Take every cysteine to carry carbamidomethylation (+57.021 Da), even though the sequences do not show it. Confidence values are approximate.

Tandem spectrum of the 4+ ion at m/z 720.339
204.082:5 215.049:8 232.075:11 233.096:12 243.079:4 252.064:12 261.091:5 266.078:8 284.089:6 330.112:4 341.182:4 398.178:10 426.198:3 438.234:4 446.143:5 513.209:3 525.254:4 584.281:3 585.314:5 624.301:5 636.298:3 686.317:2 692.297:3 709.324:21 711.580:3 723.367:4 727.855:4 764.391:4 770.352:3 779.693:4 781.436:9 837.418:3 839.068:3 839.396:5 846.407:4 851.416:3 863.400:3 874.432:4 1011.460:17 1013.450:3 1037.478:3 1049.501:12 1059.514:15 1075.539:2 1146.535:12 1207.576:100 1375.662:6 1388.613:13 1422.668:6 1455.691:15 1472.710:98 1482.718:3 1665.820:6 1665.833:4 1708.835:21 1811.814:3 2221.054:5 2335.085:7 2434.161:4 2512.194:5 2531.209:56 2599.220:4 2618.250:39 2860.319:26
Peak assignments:
- y4+, 398.178
- y5+, 513.209
- y7+, 709.324
- y8+, 837.418
- y10+, 1049.501
- y10++, 525.254
- y13+, 1375.662
- y14+, 1472.710
- y20+, 2221.054
- y21+, 2335.085
- y22+, 2434.161
- y23+, 2531.209
- y24+, 2618.250
- b2+, 261.091
- y7-NH3+, 692.297
- y14-NH3+, 1455.691
- y14-H2O++, 727.855
- b2-H2O+, 243.079
- b3-H2O+, 330.112
- b12-H2O+, 1388.613
- b16-H2O+, 1811.814
- a2+, 233.096
- int(KDP), 341.182
- int(PVND), 426.198
- int(KDPP), 438.234
- int(PPTQPD), 636.298
Assignment: EMSPVNDFKDKDPPTQPDKPVDAGNH, firm, 99%
Mods: none
Elemental formula: C123H188N34O44S
Theoretical neutral mass: 2877.3239 Da
Share of listed intensity explained: 50%
Backbone bonds with an ion: 12 of 25
Protein match: MICOS complex subunit MIC10 (NEMVEDRAFT_v1g211075, A7SEL8)
Observed mass: 2877.327 Da
Residues the ladder does not order: E1-M2, D7-D12, P14-Q16, P17-D18, P20-V21, A23-H26

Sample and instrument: The sample material stems from Nematostella vectensis. Enzymatic digestion was performed using trypsin. Acquisition was done on Q Exactive. Note that fragments of known charge are reported as if singly charged.